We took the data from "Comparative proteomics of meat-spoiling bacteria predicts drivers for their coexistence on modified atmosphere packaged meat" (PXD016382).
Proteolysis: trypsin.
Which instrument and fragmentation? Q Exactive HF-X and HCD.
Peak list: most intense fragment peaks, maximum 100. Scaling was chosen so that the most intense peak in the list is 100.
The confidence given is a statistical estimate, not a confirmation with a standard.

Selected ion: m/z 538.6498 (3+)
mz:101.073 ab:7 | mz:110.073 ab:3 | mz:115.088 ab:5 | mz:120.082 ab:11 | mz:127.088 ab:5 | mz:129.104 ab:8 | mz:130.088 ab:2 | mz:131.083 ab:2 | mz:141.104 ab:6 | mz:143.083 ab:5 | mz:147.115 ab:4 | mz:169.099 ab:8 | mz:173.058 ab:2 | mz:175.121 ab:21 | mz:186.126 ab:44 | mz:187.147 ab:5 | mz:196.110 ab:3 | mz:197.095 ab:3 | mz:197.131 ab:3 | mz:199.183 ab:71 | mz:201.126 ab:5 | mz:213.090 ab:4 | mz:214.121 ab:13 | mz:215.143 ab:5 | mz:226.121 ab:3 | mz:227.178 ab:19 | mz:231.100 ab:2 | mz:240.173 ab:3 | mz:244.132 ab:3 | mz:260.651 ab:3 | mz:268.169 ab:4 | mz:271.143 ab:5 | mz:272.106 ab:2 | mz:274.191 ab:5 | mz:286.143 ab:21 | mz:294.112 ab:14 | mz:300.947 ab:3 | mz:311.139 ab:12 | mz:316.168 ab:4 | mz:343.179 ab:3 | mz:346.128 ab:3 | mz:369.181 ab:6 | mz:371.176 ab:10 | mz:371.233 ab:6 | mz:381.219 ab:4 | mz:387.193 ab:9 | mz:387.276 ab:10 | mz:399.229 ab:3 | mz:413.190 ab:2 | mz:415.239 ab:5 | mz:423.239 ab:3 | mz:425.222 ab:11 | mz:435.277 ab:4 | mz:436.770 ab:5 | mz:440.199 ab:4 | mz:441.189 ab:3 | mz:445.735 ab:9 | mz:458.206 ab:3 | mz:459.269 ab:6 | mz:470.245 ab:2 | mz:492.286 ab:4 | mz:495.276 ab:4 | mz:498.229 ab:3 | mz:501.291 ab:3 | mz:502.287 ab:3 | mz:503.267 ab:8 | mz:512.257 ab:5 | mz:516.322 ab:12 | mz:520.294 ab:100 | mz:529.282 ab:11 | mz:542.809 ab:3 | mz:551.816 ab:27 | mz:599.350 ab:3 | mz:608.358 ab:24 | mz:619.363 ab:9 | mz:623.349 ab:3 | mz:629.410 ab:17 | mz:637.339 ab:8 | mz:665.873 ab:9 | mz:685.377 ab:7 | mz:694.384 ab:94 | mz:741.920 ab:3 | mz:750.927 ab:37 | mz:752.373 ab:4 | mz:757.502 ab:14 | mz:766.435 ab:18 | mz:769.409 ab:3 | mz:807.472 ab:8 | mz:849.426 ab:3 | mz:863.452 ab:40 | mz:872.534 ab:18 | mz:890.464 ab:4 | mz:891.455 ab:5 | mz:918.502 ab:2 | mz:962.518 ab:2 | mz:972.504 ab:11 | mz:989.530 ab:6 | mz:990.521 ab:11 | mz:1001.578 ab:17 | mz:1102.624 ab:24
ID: ILGDITEDKLEIVR (prob. 99%)
Elemental formula: C71H124N18O24
Monoisotopic mass: 1612.9036 Da
Share of listed intensity explained: 50%
Bond coverage: 13 of 13
Order taken from the database: none
Peak labels: 175.12 y1, 274.19 y2, 387.28 y3, 516.32 y4, 629.41 y5, 757.50 y6, 872.53 y7, 436.77 y7 2+, 1001.58 y8, 501.29 y8 2+, 1102.62 y9, 551.82 y9 2+, 608.36 y10 2+, 665.87 y11 2+, 694.38 y12 2+, 750.93 y13 2+, 227.18 b2, 399.23 b4, 492.29 y8-H2O 2+, 542.81 y9-H2O 2+, 599.35 y10-H2O 2+, 685.38 y12-H2O 2+, 741.92 y13-H2O 2+, 381.22 b4-H2O, 199.18 a2, 371.23 a4, 807.47 p 2+, 173.06 int. GD, 187.15 int. IT-CO, 197.13 int. IT-H2O, 213.09 int. TE-H2O, 215.14 int. IT, 231.10 int. TE, 244.13 int. DK, 286.14 int. LGD, 346.13 int. TED, 387.19 int. GDIT